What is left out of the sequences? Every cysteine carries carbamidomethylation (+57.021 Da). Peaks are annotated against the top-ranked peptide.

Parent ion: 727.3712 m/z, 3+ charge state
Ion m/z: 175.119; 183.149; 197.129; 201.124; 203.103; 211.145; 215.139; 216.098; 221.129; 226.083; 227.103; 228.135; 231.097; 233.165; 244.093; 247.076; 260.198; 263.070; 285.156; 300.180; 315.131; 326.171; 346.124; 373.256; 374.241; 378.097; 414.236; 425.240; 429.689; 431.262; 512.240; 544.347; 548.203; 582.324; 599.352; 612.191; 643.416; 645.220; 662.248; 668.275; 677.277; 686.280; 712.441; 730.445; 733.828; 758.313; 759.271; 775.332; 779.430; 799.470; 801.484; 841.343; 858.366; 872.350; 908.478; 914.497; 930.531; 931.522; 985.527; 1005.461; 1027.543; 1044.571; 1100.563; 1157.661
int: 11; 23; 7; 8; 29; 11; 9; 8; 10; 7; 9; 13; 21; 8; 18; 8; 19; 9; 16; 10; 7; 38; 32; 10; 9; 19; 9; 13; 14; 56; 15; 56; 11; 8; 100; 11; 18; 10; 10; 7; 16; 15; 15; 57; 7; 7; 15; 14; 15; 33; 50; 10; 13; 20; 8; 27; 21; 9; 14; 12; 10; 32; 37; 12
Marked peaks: 260.198: y2, 374.241: y3, 431.262: y4, 544.347: y5, 643.416: y6, 730.445: y7, 801.484: y8, 930.531: y9, 1044.571: y10, 1157.661: y11, 231.097: b2, 346.124: b3, 548.203: b5, 662.248: b6, 775.332: b7, 414.236: y4-NH3, 712.441: y7-H2O, 1027.543: y10-NH3, 645.220: b6-NH3, 858.366: b8-H2O, 203.103: a2, 197.129: internal LT-H2O, 215.139: internal LT, 216.098: internal NE-CO, 226.083: internal NE-H2O, 228.135: internal NL, 244.093: internal NE, 247.076: internal DM, 285.156: internal LGN, 315.131: internal NEA
ID: TEDMANLTFLNEASVLGNLK
ID confidence: near certain
Calculated monoisotopic mass: 2179.0831 Da
Mass error: +4.0 ppm
Bond coverage: 15 of 19
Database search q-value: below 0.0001
Observed mass: 2179.092 Da
Order not shown by the fragments: T1-E2, M4-A5, T8-F9, L19-K20
Probable co-eluting peptide: DM(+15.99)DYAFLPIDADSIPEVVR (3+, m/z 728.02): 175.119: y1, 263.070: b2, 373.256: y3, 378.097: b3, 599.352: y5, 759.271: b6, 799.470: y7, 872.350: b7, 914.497: y8, 1100.563: y10

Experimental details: Digest: trypsin. Peptide fragmentation: HCD.